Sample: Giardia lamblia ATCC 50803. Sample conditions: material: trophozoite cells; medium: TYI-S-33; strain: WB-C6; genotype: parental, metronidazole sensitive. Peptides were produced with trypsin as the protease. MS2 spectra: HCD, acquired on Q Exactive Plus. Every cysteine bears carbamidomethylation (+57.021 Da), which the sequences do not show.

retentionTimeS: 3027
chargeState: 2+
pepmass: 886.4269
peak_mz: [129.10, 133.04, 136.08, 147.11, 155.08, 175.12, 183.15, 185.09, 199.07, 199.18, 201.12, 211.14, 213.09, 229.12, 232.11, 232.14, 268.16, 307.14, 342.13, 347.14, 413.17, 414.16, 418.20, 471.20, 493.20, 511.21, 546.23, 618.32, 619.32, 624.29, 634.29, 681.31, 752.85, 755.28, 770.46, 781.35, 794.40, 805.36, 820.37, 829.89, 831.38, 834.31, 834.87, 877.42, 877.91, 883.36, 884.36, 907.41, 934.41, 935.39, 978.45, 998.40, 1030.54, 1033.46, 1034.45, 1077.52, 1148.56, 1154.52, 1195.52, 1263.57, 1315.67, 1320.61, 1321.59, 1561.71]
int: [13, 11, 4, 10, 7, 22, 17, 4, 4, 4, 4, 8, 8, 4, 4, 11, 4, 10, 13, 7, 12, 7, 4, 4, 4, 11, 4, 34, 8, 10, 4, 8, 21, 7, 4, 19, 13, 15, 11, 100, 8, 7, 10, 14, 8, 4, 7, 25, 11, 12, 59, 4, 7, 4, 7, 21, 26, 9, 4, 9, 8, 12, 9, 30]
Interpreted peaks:
- 155.08: PG internal
- 175.12: y1
- 183.15: a2
- 185.09: PS internal
- 201.12: SI internal
- 211.14: b2
- 268.16: b3
- 418.20: y3
- 511.21: PGPSGD internal
- 618.32: y5
- 624.29: b7
- 752.85: y15^2
- 781.35: y16^2
- 794.40: b9
- 820.37: y7
- 829.89: y17^2
- 877.42: p-H2O^2
- 877.91: p-NH3^2
- 907.41: y8
- 978.45: y9
- 1077.52: y10
- 1148.56: y11
- 1154.52: b13
- 1263.57: y12
- 1320.61: y13
- 1561.71: y16
Best candidate: LPGPSGDAVASSDSINER
Posterior probability: 0.99
Modified residues: none
Chemical formula: C72H118N22O30
Calculated mass: 1770.8384 Da
Precursor mass error: +0.5 ppm
Cleavages seen: 13 of 17
Species: Giardia intestinalis